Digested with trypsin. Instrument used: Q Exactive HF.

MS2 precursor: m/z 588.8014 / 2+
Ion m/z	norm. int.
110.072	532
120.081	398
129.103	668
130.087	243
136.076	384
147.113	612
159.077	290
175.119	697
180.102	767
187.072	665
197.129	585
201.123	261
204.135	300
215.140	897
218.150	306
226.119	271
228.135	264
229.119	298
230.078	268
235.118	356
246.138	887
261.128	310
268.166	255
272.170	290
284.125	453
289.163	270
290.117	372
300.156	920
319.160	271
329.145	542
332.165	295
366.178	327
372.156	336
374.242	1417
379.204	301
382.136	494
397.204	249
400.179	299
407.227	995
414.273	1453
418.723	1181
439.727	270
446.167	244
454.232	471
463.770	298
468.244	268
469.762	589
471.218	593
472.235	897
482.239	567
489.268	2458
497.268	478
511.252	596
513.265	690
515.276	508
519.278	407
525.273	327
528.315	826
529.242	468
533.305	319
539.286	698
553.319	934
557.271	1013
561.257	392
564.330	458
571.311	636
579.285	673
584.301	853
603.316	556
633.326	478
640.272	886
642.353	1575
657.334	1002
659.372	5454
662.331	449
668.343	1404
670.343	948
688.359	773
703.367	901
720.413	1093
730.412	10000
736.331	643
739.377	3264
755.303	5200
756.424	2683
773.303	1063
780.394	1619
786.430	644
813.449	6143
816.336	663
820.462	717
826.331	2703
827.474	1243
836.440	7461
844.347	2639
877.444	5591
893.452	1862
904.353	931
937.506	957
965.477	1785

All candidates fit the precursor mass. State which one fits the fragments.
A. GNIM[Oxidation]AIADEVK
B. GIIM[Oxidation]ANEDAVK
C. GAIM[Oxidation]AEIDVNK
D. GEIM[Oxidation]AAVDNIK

D, that is, GEIM[Oxidation]AAVDNIK. How many b and y ions match? 1 for A, 1 for B, 1 for C and 8 for D.

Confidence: 99%
Fragment ions:
* 129.103 = y1-H2O
* 130.087 = y1-NH3
* 147.113 = y1
* 159.077 = a2
* 187.072 = b2
* 290.117 = internal M[Oxidation]AA
* 300.156 = b3
* 329.145 = internal VDN
* 332.165 = internal IM[Oxidation]A
* 374.242 = y3
* 454.232 = b5-CH4SO
* 489.268 = y4
* 571.311 = y5-NH3
* 642.353 = y6-NH3
* 659.372 = y6
* 730.412 = y7
* 813.449 = y8-CH4SO
* 877.444 = y8